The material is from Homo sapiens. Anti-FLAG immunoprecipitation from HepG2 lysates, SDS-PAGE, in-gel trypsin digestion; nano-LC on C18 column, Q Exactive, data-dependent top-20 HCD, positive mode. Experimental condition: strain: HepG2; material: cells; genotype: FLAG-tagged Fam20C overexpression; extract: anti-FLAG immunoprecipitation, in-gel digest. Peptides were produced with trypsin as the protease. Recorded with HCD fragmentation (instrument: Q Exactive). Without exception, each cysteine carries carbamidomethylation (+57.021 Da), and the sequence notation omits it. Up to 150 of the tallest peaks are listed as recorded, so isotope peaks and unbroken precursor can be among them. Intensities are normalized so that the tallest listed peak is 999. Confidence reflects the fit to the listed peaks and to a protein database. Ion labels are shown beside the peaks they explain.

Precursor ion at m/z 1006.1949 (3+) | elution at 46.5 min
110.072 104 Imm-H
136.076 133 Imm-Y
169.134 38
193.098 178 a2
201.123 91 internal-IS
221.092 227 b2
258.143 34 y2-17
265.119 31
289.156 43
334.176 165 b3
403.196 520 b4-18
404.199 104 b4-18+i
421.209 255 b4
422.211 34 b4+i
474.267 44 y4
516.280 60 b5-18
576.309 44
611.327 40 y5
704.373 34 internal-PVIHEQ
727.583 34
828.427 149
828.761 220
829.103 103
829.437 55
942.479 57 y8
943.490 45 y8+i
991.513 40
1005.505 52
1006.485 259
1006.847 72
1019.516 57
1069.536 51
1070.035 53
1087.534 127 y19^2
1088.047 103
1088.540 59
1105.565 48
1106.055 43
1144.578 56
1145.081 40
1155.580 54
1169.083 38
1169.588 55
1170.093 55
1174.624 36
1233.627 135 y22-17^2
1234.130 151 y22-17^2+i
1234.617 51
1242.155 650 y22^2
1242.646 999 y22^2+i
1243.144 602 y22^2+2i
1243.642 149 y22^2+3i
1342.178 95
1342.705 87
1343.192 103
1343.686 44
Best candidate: GYISIPVIHEQNVTRPAAQPSFHQAQK
Probability: 90%
Other contenders: none
Precursor mass error: -1.7 ppm; Explained intensity: 69%; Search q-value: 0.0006; Organism: Homo sapiens; Precursor neutral mass: 3015.563 Da; Order taken from the database: G1-Y2, P6-I8, H9-Q19, P20-F22, Q24-K27